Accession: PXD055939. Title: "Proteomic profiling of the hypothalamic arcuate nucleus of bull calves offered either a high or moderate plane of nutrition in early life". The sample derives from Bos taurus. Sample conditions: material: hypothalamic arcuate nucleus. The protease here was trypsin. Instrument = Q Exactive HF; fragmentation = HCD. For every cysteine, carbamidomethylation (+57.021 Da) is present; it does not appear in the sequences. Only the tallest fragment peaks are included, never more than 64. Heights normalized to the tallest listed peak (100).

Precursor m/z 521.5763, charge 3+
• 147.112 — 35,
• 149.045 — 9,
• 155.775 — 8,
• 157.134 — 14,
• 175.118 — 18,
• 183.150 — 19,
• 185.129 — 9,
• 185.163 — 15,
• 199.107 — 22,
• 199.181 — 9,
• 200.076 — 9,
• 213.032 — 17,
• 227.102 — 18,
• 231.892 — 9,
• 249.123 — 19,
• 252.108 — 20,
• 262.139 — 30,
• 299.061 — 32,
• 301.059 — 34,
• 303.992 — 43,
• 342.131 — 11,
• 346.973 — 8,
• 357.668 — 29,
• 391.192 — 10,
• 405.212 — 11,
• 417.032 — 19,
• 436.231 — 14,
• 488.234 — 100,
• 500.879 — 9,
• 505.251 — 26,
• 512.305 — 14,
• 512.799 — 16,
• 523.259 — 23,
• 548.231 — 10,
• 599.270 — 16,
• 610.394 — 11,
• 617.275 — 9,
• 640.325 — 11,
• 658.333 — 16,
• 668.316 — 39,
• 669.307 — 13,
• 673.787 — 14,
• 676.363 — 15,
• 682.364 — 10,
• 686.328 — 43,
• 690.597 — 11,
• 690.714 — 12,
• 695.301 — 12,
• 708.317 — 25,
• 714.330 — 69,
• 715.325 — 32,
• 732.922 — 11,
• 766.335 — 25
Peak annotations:
- y1, 147.112
- y2, 262.139
- y4, 488.234
- y5, 617.275
- y6, 714.330
- y6++, 357.668
- b2, 252.108
- b4, 436.231
- b5, 523.259
- b6, 686.328
- y5-H2O, 599.270
- b5-H2O, 505.251
- b6-H2O, 668.316
- a6, 658.333
- int(LA-CO), 157.134
- int(LA), 185.129
- int(PE-CO), 199.107
- int(PE), 227.102
- int(PED), 342.131
Peptide candidates:
#1 HNLASYYPEPEDK [99%]
Modified residues: none; Precursor mass error: +1.4 ppm; Bond coverage: 9 of 12; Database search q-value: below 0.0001; Precursor neutral mass: 1561.707 Da